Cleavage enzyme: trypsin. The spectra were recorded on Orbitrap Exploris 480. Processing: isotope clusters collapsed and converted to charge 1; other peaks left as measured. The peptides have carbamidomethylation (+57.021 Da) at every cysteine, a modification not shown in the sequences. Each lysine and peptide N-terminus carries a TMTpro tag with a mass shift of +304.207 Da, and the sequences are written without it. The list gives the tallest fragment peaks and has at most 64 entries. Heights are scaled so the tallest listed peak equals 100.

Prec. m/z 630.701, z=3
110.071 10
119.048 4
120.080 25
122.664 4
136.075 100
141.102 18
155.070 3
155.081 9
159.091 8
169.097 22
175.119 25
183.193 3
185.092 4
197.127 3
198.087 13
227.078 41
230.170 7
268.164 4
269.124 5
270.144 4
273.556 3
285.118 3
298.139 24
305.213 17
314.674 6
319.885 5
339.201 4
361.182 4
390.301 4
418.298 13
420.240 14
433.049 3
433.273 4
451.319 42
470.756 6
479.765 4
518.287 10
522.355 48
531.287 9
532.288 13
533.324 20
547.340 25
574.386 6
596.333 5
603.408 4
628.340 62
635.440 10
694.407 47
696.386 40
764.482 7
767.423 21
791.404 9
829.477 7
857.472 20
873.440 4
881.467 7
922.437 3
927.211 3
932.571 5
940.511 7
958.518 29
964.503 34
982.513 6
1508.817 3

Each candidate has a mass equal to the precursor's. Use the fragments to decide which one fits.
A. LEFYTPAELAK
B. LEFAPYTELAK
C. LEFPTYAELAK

A fits best. b and y ions matched to peaks: 10 for A, 8 for B and 7 for C.

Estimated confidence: 0.99
Explained peaks: 451.319 = y1+ +K, 522.355 = y2+ +A, 635.440 = y3+ +L, 764.482 = y4+ +E, 932.571 = y6+ +PA, 418.298 = b1+ +L, 547.340 = b2+ +E, 694.407 = b3+ +F, 857.472 = b4+ +Y, 958.518 = b5+ +T, 940.511 = b5-H2O+, 390.301 = a1+, 829.477 = a4+, 141.102 = int PA-CO, 169.097 = int PA, 270.144 = int TPA, 298.139 = int PAE, 120.080 = immonium F, 136.075 = immonium Y, 305.213 = whole tag